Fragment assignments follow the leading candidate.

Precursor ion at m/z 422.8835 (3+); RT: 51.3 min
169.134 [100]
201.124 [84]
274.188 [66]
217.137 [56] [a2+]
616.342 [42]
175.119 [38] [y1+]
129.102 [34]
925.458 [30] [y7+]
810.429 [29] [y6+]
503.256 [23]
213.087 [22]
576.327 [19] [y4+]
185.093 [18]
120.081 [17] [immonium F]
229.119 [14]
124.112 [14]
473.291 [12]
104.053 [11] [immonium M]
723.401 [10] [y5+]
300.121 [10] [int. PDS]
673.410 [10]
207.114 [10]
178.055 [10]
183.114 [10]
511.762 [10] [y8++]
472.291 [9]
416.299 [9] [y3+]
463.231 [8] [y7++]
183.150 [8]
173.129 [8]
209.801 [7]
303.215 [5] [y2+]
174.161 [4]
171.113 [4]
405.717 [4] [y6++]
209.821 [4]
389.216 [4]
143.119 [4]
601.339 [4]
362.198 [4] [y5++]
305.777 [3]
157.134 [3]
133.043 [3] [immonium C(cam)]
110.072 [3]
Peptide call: IMPDSFC(cam)LKR
Posterior probability: 99%
Lower-ranked matches: none
Modifications: carbamidomethylation on C7
Chemical formula: C55H91N15O15S2
Explained intensity: 33%
Bonds covered: 8 of 9
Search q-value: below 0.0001
Residues the ladder does not order: I1-M2

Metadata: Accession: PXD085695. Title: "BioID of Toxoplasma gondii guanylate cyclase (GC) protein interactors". Organism of origin: Toxoplasma gondii RH. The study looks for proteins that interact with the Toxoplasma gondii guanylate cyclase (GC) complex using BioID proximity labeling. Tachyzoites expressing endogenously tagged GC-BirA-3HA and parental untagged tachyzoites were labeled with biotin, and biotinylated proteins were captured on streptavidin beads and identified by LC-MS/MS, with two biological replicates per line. Sample conditions: strain: RH; material: tachyzoites (purified from human foreskin fibroblasts); treatment: biotin 160 µM; time: 18 h; medium: D10 medium on human foreskin fibroblasts; extract: streptavidin pull-down of biotinylated proteins, on-bead trypsin digest. Enzyme: trypsin. The measurements were made on Q Exactive.